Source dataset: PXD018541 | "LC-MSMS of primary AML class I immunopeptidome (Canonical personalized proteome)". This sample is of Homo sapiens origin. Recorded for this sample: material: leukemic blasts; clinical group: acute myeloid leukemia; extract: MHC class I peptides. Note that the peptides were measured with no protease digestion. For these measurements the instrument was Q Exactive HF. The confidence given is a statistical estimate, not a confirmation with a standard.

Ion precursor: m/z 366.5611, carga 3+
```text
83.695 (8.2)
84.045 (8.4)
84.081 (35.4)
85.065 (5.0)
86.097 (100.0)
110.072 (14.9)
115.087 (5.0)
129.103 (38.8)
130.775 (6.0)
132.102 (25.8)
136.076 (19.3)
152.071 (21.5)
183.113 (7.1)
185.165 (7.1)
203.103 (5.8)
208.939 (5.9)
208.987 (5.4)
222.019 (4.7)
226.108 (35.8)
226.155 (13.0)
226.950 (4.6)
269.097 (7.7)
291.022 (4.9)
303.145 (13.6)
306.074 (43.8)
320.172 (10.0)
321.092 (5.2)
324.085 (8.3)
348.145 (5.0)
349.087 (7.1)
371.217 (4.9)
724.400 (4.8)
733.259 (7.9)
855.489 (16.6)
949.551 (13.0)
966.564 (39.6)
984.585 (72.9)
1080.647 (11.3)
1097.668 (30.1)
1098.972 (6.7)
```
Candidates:
#1 YRHKRPKL [90%]
Monoisotopic mass: 1096.6618 Da
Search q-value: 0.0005
Source protein: BCLAF1 and THRAP3 family member 3 (BCLAF3, A2AJT9)
Precursor neutral mass: 1096.661 Da
Peak identities:
```text
83.695 (8.2) (n/a)
84.045 (8.4) (n/a)
84.081 (35.4) (immonium K-NH3)
85.065 (5.0) (n/a)
86.097 (100.0) (immonium L/I)
110.072 (14.9) (immonium H)
115.087 (5.0) (n/a)
129.103 (38.8) (n/a)
130.775 (6.0) (n/a)
132.102 (25.8) (y1)
136.076 (19.3) (immonium Y)
152.071 (21.5) (n/a)
183.113 (7.1) (n/a)
185.165 (7.1) (n/a)
203.103 (5.8) (n/a)
208.939 (5.9) (n/a)
208.987 (5.4) (n/a)
222.019 (4.7) (n/a)
226.108 (35.8) (n/a)
226.155 (13.0) (n/a)
226.950 (4.6) (n/a)
269.097 (7.7) (n/a)
291.022 (4.9) (n/a)
303.145 (13.6) (b2-NH3)
306.074 (43.8) (n/a)
320.172 (10.0) (b2)
321.092 (5.2) (n/a)
324.085 (8.3) (n/a)
348.145 (5.0) (n/a)
349.087 (7.1) (n/a)
371.217 (4.9) (b5++)
724.400 (4.8) (b5-NH3)
733.259 (7.9) (n/a)
855.489 (16.6) (n/a)
949.551 (13.0) (b7-NH3)
966.564 (39.6) (b7)
984.585 (72.9) (n/a)
1080.647 (11.3) (n/a)
1097.668 (30.1) (p)
1098.972 (6.7) (n/a)
```